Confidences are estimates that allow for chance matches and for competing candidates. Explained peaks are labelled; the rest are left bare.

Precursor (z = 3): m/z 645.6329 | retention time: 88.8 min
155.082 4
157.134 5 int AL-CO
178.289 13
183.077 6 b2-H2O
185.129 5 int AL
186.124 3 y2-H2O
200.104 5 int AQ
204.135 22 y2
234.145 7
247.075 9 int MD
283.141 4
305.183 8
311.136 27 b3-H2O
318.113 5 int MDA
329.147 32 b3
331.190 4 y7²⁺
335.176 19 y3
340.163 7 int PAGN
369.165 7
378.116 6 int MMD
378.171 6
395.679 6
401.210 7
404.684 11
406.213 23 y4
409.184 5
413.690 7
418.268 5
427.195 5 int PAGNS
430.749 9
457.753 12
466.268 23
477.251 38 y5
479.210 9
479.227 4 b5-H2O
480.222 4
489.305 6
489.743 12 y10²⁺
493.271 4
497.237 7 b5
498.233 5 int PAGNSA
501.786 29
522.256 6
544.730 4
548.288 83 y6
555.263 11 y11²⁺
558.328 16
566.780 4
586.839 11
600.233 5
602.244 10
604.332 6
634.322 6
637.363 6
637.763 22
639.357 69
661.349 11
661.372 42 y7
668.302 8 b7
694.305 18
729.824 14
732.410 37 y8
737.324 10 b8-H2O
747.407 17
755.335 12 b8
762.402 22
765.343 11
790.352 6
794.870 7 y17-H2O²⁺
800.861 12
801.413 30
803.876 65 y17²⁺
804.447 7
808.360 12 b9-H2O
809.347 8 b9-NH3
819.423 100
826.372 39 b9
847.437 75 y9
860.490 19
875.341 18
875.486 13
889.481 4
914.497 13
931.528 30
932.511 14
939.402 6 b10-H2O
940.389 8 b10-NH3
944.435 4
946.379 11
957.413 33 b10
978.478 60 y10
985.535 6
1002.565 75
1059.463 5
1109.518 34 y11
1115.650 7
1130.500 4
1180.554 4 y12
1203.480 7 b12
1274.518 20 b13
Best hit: EAQPAGNSAMMDALAAAMGK, probability 99%
Modifications: none
Molecular formula: C78H131N23O28S3
Precursor error: +3.8 ppm
Backbone bonds with an ion: 14 of 19
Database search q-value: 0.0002
Organism: Escherichia coli
Residues the ladder does not order: E1-Q3, P4-A5, G6-N7, G19-K20

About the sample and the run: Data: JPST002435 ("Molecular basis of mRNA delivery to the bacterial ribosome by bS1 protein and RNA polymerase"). The sample derives from Escherichia coli. Sample conditions: fraction: peptide SEC fraction 9. Enzyme used for proteolysis: trypsin. MS instrument: Orbitrap Fusion Lumos | fragmentation: HCD.